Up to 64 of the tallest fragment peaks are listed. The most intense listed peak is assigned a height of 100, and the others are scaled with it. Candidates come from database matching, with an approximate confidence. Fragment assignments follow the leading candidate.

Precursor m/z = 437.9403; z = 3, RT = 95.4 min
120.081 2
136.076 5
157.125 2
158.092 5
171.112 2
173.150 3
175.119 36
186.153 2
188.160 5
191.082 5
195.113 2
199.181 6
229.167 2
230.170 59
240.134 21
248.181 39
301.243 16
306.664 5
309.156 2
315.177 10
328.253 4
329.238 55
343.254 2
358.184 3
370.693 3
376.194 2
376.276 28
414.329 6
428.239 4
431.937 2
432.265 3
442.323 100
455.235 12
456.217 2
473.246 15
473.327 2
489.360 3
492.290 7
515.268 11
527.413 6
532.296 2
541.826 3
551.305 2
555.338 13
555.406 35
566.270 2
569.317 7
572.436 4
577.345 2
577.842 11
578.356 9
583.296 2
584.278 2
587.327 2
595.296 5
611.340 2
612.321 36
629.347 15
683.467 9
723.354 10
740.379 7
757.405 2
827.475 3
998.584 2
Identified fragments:
  158.092 y1-NH3+
  175.119 y1+
  230.170 cleaved tag
  301.243 a1+
  306.664 y5-NH3++
  315.177 y5++
  329.238 b1+
  358.184 internal SNR
  370.693 y6-NH3++
  414.329 a2+
  428.239 y3-NH3+
  431.937 prec-H2O+++
  432.265 prec-NH3+++
  442.323 b2+
  455.235 internal PSNR
  492.290 y8++
  515.268 y4-NH3+
  527.413 a3+
  532.296 y4+
  555.406 b3+
  611.340 y5-H2O+
  612.321 y5-NH3+
  629.347 y5+
  683.467 b4+
  740.379 y6-NH3+
  757.405 y6+
Best candidate: (+229.16)-VLIQPSNRR, probability 99%
Modified residues: a TMT 6/10/11-plex tag on the N-terminus
Molecular formula: C54[13C]4H103N18[15N]O15
Calculated monoisotopic mass: 1310.7986 Da
Mass error: +0.4 ppm
Share of listed intensity explained: 66%
Protein: Alpha-aminoadipic semialdehyde synthase, mitochondrial (AASS, Q9UDR5)
Location: 57-65
Residues whose order the peaks leave open: S6-R8

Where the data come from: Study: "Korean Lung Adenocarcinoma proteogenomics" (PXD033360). Sample: Homo sapiens. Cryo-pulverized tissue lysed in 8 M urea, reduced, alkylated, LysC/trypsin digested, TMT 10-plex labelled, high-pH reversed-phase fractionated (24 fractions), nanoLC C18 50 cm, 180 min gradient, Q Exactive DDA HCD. Sample conditions: material: lung tissue; clinical group: never-smoker lung adenocarcinoma without EGFR or ALK alteration; extract: tryptic peptides, high-pH reversed-phase fraction, global proteome; fraction: 18. The protease here was trypsin. The fragmentation method was HCD, and the measurements were made on Q Exactive.